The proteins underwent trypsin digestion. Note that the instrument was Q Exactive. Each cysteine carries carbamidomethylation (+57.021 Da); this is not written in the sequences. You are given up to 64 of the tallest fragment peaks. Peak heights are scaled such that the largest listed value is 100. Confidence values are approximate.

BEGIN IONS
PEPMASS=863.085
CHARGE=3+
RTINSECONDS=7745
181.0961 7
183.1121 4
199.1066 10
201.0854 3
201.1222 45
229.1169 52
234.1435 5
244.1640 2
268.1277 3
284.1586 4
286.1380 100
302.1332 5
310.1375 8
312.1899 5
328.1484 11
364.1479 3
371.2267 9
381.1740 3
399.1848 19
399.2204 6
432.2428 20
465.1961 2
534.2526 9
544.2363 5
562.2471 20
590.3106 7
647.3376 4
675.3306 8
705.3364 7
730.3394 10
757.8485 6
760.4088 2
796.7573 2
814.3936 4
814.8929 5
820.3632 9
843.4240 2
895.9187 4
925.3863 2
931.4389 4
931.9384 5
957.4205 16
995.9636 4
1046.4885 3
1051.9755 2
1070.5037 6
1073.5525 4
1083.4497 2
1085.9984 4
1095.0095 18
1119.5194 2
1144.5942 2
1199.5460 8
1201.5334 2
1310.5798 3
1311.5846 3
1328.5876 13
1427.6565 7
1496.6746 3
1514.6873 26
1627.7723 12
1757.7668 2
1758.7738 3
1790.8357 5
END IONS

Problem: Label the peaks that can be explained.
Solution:
234.14 → y2+ +SK
432.24 → y4+ +PT
590.31 → y6+ +GT
705.34 → y7+ +D
820.36 → y8+ +D
957.42 → y9+ +H
1070.50 → y10+ +I
1199.55 → y11+ +E
1328.59 → y12+ +E
1427.66 → y13+ +V
1514.69 → y14+ +S
757.85 → y14++
1627.77 → y15+ +I
814.39 → y15++
1790.84 → y16+ +Y
895.92 → y16++
931.44 → y17++ +A
995.96 → y18++ +E
1046.49 → y19++ +T
1095.01 → y20++ +P
229.12 → b2+ +DL
286.14 → b3+ +G
399.22 → b4+ +L
1073.55 → b10+
1310.58 → y12-H2O+
1496.67 → y14-H2O+
1086.00 → y20-H2O++
268.13 → b3-H2O+
201.12 → a2+
371.23 → a4+
181.10 → int. PT-H2O
199.11 → int. PT
201.09 → int. EA
302.13 → int. TEA
310.14 → int. PTE-H2O
312.19 → int. LPT
328.15 → int. PTE
364.15 → int. EAY
399.18 → int. PTEA
465.20 → int. TEAY
562.25 → int. PTEAY
675.33 → int. PTEAYI
814.89 → y15++ iso1
931.94 → y17++ iso1
1311.58 → y12-H2O+ iso1

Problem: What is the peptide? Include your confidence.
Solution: DLGLPTEAYISVEEIHDDGTPTSK
Estimated confidence: 99%

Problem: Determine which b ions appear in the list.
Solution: b2, b3, b4 and b10.

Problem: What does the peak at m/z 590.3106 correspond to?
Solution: Identity of m/z 590.3106: y6+ - the last 6 residues (GTPTSK), charge 1+.